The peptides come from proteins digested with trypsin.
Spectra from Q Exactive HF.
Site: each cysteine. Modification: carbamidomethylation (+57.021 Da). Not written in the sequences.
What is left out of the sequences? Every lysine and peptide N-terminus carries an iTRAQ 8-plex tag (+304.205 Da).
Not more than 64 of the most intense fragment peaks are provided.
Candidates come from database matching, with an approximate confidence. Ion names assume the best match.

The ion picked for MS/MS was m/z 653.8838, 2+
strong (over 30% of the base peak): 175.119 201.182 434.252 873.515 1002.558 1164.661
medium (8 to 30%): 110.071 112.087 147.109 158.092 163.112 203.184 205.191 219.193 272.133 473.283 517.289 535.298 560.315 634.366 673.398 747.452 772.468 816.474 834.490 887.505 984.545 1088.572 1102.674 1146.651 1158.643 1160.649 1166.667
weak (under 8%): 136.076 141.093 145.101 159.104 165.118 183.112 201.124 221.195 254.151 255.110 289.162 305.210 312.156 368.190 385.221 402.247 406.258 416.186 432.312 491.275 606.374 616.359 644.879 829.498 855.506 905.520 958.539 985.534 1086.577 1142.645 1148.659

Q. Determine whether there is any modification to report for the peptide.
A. No, nothing to report.

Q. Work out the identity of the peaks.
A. 112.087 (Imm-R-NH3); 158.092 (y1-NH3); 175.119 (y1); 183.112 (internal-TV-H2O); 201.124 (internal-TV); 272.133 (y2-NH3); 289.162 (y2); 305.210 (tag ion); 385.221 (y3-NH3); 402.247 (y3); 406.258 (a1); 434.252 (b1); 473.283 (y4); 517.289 (b2-H2O); 535.298 (b2); 560.315 (y5); 606.374 (a3); 616.359 (b3-H2O); 634.366 (b3); 644.879 (p-H2O²⁺); 673.398 (y6); 747.452 (b4); 772.468 (y7); 816.474 (b5-H2O); 834.490 (b5); 855.506 (y8-H2O); 873.515 (y8); 887.505 (b6-H2O); 905.520 (b6)

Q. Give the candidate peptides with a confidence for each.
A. {"ETVLSALNR": "very high"}